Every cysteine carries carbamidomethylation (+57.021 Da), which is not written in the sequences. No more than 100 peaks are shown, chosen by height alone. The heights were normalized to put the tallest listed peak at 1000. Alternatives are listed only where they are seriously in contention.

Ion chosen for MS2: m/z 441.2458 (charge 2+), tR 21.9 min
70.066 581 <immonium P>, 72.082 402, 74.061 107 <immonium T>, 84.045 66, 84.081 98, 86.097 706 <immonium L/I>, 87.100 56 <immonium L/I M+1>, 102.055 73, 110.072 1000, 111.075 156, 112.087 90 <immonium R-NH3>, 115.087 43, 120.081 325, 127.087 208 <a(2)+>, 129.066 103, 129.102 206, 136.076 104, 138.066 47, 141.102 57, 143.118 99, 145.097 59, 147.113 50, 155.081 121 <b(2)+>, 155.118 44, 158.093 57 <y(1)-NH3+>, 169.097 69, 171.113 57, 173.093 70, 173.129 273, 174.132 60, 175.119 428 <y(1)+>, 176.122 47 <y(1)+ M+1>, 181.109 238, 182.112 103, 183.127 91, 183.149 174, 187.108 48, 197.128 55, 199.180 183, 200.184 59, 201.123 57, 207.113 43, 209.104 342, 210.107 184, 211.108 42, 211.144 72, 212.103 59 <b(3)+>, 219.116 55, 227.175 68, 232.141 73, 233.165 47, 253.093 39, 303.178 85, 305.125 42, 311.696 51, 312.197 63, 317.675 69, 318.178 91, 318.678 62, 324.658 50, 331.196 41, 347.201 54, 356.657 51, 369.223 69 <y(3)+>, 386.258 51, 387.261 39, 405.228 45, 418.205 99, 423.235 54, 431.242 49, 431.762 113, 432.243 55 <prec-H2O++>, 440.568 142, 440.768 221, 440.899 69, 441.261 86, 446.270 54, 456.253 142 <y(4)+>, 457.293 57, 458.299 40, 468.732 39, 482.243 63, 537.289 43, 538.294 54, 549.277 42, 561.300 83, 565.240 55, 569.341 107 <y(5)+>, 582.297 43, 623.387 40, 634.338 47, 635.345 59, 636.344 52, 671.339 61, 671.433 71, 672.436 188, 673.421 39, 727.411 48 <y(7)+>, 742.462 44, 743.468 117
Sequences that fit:
1. GPGTLSPPR, 0.99
Modifications: none
Precursor error: +0.4 ppm
Explained intensity: 26%
Bond coverage: 6 of 8
Protein's organism: Frankia alni
Observed mass: 880.477 Da
Residues whose order the peaks leave open: G1-P2

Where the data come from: Sample from Frankia alni ACN14a. The sample: strain: ACN14a. Digested with trypsin. MS/MS acquired on Q Exactive.